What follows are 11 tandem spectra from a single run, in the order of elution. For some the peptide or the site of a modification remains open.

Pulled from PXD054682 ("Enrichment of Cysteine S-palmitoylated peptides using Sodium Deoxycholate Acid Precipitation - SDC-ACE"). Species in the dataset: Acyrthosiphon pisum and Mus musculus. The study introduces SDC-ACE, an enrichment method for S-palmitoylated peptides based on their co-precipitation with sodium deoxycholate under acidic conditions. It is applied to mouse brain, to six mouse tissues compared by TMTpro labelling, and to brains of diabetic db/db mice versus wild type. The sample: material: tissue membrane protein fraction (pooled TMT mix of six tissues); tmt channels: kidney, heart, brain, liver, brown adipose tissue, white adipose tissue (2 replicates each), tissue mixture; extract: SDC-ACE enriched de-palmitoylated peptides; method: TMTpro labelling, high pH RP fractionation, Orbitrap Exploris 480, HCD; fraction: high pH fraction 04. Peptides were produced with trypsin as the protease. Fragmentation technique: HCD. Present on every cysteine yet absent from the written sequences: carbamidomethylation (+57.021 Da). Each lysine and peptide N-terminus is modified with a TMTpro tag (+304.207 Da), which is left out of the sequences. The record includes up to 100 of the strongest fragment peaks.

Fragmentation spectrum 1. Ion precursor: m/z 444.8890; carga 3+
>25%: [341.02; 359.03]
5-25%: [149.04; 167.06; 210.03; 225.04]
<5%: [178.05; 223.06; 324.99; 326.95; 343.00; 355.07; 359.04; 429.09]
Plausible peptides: {"RMM[+15.9949]M[+15.9949]QSGR": "25%", "RM[+15.9949]MM[+15.9949]QSGR": "20%", "RM[+15.9949]M[+15.9949]MQSGR": "15%", "anything else": "40%"}
Observed mass: 1331.645 Da
Assigned peaks (top candidate): no ion series assigned

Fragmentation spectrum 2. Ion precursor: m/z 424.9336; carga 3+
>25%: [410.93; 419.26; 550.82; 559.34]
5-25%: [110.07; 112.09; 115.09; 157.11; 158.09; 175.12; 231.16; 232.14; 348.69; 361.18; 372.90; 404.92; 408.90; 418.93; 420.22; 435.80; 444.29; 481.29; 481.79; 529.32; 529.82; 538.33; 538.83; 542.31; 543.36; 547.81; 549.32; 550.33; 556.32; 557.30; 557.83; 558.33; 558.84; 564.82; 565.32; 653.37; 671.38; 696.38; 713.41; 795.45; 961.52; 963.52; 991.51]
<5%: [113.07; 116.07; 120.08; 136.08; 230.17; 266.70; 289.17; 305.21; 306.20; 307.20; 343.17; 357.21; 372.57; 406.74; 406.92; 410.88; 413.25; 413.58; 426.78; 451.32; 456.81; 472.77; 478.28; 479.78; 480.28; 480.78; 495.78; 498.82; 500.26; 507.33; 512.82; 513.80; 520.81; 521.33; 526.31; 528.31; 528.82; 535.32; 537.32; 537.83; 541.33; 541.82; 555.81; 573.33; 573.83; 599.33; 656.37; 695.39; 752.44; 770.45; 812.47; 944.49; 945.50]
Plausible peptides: {"RVPVREGR": "95%"}
Share of listed intensity explained: 33%; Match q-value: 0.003; Observed mass: 1271.779 Da; Order not shown by the fragments: P3-R5
Assigned peaks: 175.12 is y1, 232.14 is y2, 361.18 is y3, 713.41 is y6, 357.21 is y6^2, 812.47 is y7, 406.74 is y7^2, 231.16 is b1^2, 456.81 is b5^2, 521.33 is b6^2, 157.11 is y1-18, 158.09 is y1-17, 343.17 is y3-18, 500.26 is y4-17, 599.33 is y5-17, 695.39 is y6-18, 696.38 is y6-17, 348.69 is y6-17^2, 795.45 is y7-17, 543.36 is b2-17, 512.82 is b6-17^2, 541.33 is b7-17^2, 418.93 is prec-18^3, 419.26 is prec-17^3, 112.09 is imm. R-17, 305.21 is intact tag

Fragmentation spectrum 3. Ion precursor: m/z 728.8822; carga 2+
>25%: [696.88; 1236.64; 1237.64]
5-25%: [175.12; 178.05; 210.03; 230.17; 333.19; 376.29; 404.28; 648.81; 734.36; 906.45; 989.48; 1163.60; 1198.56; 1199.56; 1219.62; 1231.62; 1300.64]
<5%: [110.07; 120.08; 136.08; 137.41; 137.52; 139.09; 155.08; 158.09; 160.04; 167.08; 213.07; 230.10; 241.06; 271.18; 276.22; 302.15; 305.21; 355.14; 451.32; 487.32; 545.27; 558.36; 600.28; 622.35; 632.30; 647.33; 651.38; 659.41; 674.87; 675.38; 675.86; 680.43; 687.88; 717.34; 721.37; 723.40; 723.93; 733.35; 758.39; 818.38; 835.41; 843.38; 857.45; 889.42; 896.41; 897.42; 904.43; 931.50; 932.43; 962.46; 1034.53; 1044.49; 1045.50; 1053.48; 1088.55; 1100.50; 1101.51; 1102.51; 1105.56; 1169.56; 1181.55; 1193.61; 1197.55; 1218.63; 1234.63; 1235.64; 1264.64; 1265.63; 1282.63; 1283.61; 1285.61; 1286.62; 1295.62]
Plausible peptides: {"VM[+15.9949]ATSGCAAIR": "90%"}
Share of listed intensity explained: 39%; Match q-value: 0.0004; Observed mass: 1455.750 Da; Order not shown by the fragments: G6-A9
Assigned peaks: 175.12 is y1, 647.33 is y6, 734.36 is y7, 835.41 is y8, 906.45 is y9, 1053.48 is y10, 404.28 is b1, 622.35 is b3, 723.40 is b4, 1169.56 is b9, 158.09 is y1-17, 271.18 is y2-17, 717.34 is y7-17, 818.38 is y8-17, 889.42 is y9-17, 989.48 is y10-64, 487.32 is b2-64, 558.36 is b3-64, 659.41 is b4-64, 1034.53 is b8-64, 1105.56 is b9-64, 1264.64 is b10-18, 376.29 is a1, 696.88 is prec-64^2, 305.21 is intact tag, 1265.63 is b10-18 iso1

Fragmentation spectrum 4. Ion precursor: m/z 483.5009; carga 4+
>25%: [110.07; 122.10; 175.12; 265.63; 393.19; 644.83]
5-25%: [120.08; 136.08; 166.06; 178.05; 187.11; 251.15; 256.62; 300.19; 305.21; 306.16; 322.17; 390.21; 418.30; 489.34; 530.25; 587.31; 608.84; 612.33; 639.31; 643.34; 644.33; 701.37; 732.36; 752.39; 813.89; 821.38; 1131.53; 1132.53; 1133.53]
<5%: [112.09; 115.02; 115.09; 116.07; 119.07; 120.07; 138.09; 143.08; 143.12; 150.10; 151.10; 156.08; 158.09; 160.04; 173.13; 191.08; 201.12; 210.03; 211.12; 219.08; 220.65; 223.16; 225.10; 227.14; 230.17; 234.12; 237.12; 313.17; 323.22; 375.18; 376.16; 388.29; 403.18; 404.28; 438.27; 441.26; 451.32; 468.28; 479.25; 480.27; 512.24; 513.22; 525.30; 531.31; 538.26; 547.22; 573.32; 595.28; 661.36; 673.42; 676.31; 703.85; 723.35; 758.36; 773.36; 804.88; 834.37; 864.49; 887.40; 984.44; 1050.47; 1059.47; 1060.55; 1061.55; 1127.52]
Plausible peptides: {"YGSIRYEDIHSMR": "99%"}
Share of listed intensity explained: 61%; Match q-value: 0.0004; Observed mass: 1929.974 Da; Order not shown by the fragments: I4-R5
Assigned peaks: 175.12 is y1, 306.16 is y2, 393.19 is y3, 530.25 is y4, 265.63 is y4^2, 643.34 is y5, 322.17 is y5^2, 758.36 is y6, 887.40 is y7, 1050.47 is y8, 703.85 is y11^2, 732.36 is y12^2, 468.28 is b1, 525.30 is b2, 612.33 is b3, 441.26 is b5^2, 587.31 is b7^2, 644.83 is b8^2, 701.37 is b9^2, 158.09 is y1-17, 375.18 is y3-18, 376.16 is y3-17, 512.24 is y4-18, 513.22 is y4-17, 256.62 is y4-18^2, 313.17 is y5-18^2, 595.28 is y9-17^2, 723.35 is y12-18^2, 864.49 is b5-17, 644.33 is prec^3, 173.13 is SI-28 internal, 191.08 is SM-28 internal, 201.12 is SI internal, 219.08 is SM internal, 223.16 is IH-28 internal, 225.10 is HS internal, 251.15 is IH internal, 110.07 is imm. H, 112.09 is imm. R-17, 136.08 is imm. Y, 305.21 is intact tag

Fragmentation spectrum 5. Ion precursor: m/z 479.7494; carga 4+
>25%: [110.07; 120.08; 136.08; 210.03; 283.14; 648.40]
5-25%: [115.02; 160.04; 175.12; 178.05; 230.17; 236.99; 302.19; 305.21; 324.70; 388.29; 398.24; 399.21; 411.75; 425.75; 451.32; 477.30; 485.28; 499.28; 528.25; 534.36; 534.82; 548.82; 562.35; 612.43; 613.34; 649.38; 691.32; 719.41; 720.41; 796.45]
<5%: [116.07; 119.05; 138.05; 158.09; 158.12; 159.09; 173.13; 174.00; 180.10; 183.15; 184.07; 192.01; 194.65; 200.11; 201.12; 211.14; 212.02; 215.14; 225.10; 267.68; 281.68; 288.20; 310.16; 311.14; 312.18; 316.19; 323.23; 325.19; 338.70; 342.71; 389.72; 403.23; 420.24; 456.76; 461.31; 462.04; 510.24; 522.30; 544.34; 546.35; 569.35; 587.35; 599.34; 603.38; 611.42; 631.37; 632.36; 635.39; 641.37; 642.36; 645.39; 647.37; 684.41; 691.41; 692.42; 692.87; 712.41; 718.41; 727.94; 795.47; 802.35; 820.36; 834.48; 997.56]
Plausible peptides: {"NRGFAFVEYESHR": "99%"}
Share of listed intensity explained: 40%; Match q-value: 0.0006; Observed mass: 1914.968 Da; Order not shown by the fragments: N1-A5
Assigned peaks: 175.12 is y1, 312.18 is y2, 399.21 is y3, 200.11 is y3^2, 528.25 is y4, 691.32 is y5, 820.36 is y6, 425.75 is b5^2, 997.56 is b6, 499.28 is b6^2, 548.82 is b7^2, 613.34 is b8^2, 158.09 is y1-17, 510.24 is y4-18, 802.35 is y6-18, 110.07 is imm. H, 120.08 is imm. F, 136.08 is imm. Y, 305.21 is intact tag

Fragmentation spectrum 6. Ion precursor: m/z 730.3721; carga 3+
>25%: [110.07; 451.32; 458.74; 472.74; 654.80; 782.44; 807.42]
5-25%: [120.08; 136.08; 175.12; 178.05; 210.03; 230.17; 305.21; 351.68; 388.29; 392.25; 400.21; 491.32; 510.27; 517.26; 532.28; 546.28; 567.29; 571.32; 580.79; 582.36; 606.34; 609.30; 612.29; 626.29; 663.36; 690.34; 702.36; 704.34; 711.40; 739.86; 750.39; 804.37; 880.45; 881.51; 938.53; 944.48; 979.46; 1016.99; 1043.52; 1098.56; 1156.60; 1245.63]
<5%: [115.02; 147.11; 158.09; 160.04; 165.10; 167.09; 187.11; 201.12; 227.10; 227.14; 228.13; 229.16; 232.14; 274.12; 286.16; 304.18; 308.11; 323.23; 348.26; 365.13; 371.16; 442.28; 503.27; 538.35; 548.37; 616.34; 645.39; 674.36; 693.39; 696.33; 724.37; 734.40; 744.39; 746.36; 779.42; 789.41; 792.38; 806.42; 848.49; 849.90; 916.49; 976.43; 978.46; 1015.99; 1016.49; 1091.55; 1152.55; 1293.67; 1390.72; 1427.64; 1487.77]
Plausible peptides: {"HEMPPHIYAIADTAYR": "90%"}
Share of listed intensity explained: 26%; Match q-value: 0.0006; Observed mass: 2188.094 Da; Order not shown by the fragments: A9-I10, A11-D12, T13-Y15
Assigned peaks: 175.12 is y1, 510.27 is y4, 696.33 is y6, 880.45 is y8, 1043.52 is y9, 1156.60 is y10, 1293.67 is y11, 1390.72 is y12, 1487.77 is y13, 744.39 is y13^2, 442.28 is b1, 571.32 is b2, 286.16 is b2^2, 702.36 is b3, 351.68 is b3^2, 400.21 is b4^2, 517.26 is b6^2, 158.09 is y1-17, 792.38 is y7-17, 674.36 is a3, 724.37 is prec-18^3, 110.07 is imm. H, 136.08 is imm. Y, 305.21 is intact tag

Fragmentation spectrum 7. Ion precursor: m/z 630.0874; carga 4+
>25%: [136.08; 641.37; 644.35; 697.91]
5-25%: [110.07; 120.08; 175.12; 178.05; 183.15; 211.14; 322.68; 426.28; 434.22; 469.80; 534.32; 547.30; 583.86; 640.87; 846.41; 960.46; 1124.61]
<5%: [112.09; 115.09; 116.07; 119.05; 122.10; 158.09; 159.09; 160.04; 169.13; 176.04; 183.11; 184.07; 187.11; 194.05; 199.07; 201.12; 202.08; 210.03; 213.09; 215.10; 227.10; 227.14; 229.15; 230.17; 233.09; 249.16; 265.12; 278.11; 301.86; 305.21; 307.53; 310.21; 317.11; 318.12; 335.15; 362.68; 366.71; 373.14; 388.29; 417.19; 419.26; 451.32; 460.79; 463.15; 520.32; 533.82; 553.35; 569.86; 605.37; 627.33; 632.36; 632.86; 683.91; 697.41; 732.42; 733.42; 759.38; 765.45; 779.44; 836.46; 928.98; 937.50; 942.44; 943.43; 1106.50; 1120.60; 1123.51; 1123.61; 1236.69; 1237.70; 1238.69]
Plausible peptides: {"NKSEVDLYNSDPLVCR": "99%"}
Share of listed intensity explained: 75%; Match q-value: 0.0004; Observed mass: 2516.320 Da; Order not shown by the fragments: none
Assigned peaks: 175.12 is y1, 335.15 is y2, 434.22 is y3, 547.30 is y4, 644.35 is y5, 322.68 is y5^2, 759.38 is y6, 846.41 is y7, 960.46 is y8, 1123.51 is y9, 419.26 is b1, 426.28 is b2^2, 469.80 is b3^2, 534.32 is b4^2, 583.86 is b5^2, 641.37 is b6^2, 697.91 is b7^2, 779.44 is b8^2, 836.46 is b9^2, 937.50 is b11^2, 158.09 is y1-17, 318.12 is y2-17, 417.19 is y3-17, 627.33 is y5-17, 942.44 is y8-18, 943.43 is y8-17, 1106.50 is y9-17, 460.79 is b3-18^2, 632.36 is b6-18^2, 632.86 is b6-17^2, 928.98 is b11-17^2, 183.15 is PL-28 internal, 184.07 is NS-18 internal, 187.11 is VD-28 internal, 202.08 is NS internal, 211.14 is PL internal, 213.09 is DP internal, 215.10 is VD internal, 278.11 is YN internal, 310.21 is PLV internal, 317.11 is NSD internal, 112.09 is imm. R-17, 136.08 is imm. Y, 305.21 is intact tag

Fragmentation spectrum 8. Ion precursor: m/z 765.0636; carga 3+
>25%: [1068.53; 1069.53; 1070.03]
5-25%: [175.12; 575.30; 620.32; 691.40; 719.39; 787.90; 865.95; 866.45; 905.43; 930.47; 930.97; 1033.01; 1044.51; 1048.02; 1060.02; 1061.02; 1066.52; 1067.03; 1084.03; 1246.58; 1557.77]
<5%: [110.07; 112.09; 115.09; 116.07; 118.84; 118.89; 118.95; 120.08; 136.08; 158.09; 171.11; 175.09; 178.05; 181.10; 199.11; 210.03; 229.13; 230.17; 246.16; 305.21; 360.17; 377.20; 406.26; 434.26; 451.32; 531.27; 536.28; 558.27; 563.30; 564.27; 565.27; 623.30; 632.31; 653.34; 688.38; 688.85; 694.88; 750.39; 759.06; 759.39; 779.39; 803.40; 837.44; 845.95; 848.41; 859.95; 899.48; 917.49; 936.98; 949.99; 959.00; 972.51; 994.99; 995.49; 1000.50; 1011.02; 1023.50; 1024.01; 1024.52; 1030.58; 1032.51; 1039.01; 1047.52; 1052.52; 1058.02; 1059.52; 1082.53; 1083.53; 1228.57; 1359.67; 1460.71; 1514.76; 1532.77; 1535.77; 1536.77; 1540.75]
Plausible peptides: {"EEGVPTLW[+15.9949]RGCIPTMAR": "99%"}
Share of listed intensity explained: 40%; Observed mass: 2292.169 Da; Order not shown by the fragments: P5-T6, P13-T14
Assigned peaks: 175.12 is y1, 246.16 is y2, 377.20 is y3, 575.30 is y5, 688.38 is y6, 848.41 is y7, 905.43 is y8, 531.27 is y9^2, 632.31 is y10^2, 688.85 is y11^2, 787.90 is y13^2, 837.44 is y14^2, 865.95 is y15^2, 930.47 is y16^2, 434.26 is b1, 563.30 is b2, 620.32 is b3, 719.39 is b4, 917.49 is b6, 1030.58 is b7, 694.88 is b9^2, 803.40 is b11^2, 859.95 is b12^2, 959.00 is b14^2, 1024.52 is b15^2, 158.09 is y1-17, 229.13 is y2-17, 360.17 is y3-17, 558.27 is y5-17, 1044.51 is y9-17, 1246.58 is y10-17, 623.30 is y10-18^2, 1359.67 is y11-17, 1460.71 is y12-17, 1557.77 is y13-17, 779.39 is y13-17^2, 899.48 is b6-18, 949.99 is b14-18^2, 406.26 is a1, 691.40 is a4, 759.06 is prec-18^3, 759.39 is prec-17^3, 112.09 is imm. R-17, 305.21 is intact tag, 866.45 is y15^2 iso1, 930.97 is y16^2 iso1

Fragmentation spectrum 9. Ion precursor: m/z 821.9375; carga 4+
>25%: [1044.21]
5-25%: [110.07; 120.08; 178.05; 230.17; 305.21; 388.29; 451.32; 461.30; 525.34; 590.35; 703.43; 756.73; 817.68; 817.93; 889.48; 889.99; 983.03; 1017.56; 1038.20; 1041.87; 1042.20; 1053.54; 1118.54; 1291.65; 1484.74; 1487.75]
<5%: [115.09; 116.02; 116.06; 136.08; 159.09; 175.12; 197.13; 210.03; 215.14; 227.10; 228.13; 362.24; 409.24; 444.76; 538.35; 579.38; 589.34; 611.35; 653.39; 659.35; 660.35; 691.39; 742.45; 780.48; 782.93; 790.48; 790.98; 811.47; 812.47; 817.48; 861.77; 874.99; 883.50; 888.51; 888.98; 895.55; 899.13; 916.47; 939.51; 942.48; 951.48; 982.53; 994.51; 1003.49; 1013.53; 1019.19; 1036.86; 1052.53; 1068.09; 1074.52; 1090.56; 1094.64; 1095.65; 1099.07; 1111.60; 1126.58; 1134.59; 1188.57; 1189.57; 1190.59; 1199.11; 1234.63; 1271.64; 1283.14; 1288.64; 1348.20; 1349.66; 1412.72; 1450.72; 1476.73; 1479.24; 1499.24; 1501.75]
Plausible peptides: {"GVEINAEAGNMEAICRSELRLESK": "99%"}
Share of listed intensity explained: 30%; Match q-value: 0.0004; Observed mass: 3283.721 Da; Order not shown by the fragments: G9-E12, A13-E18, L19-R20, L21-E22
Assigned peaks: 451.32 is y1, 538.35 is y2, 780.48 is y4, 525.34 is y6^2, 883.50 is y12^2, 589.34 is y12^3, 1099.07 is y16^2, 1134.59 is y17^2, 756.73 is y17^3, 1199.11 is y18^2, 1234.63 is y19^2, 1291.65 is y20^2, 1348.20 is y21^2, 899.13 is y21^3, 1412.72 is y22^2, 362.24 is b1, 461.30 is b2, 590.35 is b3, 703.43 is b4, 817.48 is b5, 888.51 is b6, 1017.56 is b7, 1118.54 is b18^2, 916.47 is b22^3, 782.93 is y10-17^2, 874.99 is y12-17^2, 939.51 is y13-17^2, 1090.56 is y16-17^2, 1283.14 is y20-17^2, 817.68 is prec-17^4, 305.21 is intact tag, 817.93 is prec-17^4 iso1

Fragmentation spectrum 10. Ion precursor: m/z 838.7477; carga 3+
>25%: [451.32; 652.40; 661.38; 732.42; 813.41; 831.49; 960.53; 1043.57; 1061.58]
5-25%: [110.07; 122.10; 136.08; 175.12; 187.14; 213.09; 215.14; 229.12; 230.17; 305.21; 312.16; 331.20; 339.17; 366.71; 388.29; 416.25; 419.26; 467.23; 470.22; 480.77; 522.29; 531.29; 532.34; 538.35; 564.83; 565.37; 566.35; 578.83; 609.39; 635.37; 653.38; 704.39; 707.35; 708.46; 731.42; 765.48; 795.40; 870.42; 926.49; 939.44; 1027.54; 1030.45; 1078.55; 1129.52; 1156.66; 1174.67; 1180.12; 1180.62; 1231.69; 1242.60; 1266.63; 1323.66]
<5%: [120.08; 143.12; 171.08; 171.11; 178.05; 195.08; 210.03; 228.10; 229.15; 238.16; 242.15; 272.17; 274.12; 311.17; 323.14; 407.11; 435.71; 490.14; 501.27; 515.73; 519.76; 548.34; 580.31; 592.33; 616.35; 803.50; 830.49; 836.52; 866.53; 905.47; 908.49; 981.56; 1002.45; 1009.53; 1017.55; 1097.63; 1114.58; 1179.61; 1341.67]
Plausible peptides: {"GTEDYCVICMDTISNK": "99%"}
Share of listed intensity explained: 19%; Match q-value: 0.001; Observed mass: 2513.221 Da; Order not shown by the fragments: G1-E3, C9-M10
Assigned peaks: 451.32 is y1, 565.37 is y2, 652.40 is y3, 765.48 is y4, 866.53 is y5, 981.56 is y6, 592.33 is b3, 707.35 is b4, 870.42 is b5, 1030.45 is b6, 1129.52 is b7, 1242.60 is b8, 548.34 is y2-17, 635.37 is y3-17, 1002.45 is a6, 136.08 is imm. Y, 305.21 is intact tag

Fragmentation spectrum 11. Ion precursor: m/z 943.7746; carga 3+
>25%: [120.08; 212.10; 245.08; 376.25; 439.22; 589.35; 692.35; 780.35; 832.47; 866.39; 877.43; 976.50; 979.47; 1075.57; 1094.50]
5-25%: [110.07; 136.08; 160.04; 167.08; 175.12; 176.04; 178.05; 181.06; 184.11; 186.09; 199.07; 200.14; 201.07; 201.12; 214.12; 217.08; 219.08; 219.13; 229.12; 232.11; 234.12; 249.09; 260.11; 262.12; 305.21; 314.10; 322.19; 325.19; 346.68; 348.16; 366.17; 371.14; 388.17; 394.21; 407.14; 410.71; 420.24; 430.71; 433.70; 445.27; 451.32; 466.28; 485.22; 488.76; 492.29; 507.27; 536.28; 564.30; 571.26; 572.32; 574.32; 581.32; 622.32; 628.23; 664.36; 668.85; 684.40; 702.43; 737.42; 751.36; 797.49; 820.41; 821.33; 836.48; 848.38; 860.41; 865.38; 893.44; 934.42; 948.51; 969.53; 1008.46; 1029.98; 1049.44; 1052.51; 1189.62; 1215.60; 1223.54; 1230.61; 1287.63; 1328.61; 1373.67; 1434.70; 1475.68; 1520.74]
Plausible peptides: {"DSGQQGVVNFSYDDFIQCVM[+15.9949]TV": "99%"}
Share of listed intensity explained: 25%; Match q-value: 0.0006; Observed mass: 2828.302 Da; Order not shown by the fragments: F10-V19, T21-V22
Assigned peaks: 219.13 is y2, 366.17 is y3, 420.24 is b1, 507.27 is b2, 564.30 is b3, 692.35 is b4, 820.41 is b5, 877.43 is b6, 976.50 is b7, 1075.57 is b8, 1189.62 is b9, 201.12 is y2-18, 348.16 is y3-18, 860.41 is b6-17, 664.36 is a4, 948.51 is a7, 388.17 is QCV internal, 407.14 is CVM[+15.9949] internal, 120.08 is imm. F, 136.08 is imm. Y, 305.21 is intact tag